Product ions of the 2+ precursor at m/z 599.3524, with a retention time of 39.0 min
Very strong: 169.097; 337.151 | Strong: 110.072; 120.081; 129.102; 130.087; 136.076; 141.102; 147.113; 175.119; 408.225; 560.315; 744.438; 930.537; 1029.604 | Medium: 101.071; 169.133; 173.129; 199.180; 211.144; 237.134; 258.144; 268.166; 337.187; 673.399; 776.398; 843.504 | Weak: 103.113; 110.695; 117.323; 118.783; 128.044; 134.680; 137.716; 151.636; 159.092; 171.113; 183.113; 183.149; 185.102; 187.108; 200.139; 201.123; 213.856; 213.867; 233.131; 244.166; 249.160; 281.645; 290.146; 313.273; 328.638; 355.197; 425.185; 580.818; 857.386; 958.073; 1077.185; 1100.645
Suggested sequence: PAVSVALGQTVR, 99%
Error: +2.1 ppm | Cleavages seen: 8 of 11 | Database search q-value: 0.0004 | Species: Homo sapiens
Ion assignments:
imm. Q: 101.071
a2: 141.102
b2: 169.097
internal-AV: 171.113
internal-TV-CO: 173.129
y1: 175.119
internal-TV-H2O: 183.113
internal-VS: 187.108
internal-TV: 201.123
internal-AVS: 258.144
b3: 268.166
b4-H2O: 337.187
b4: 355.197
y5: 560.315
y6: 673.399
y7: 744.438
y8: 843.504
y9: 930.537
y10: 1029.604
y11: 1100.645

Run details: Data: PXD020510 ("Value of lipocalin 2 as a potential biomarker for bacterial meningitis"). Taxonomy: Homo sapiens. Proteolysis was carried out with trypsin. Data acquired on Q Exactive HF.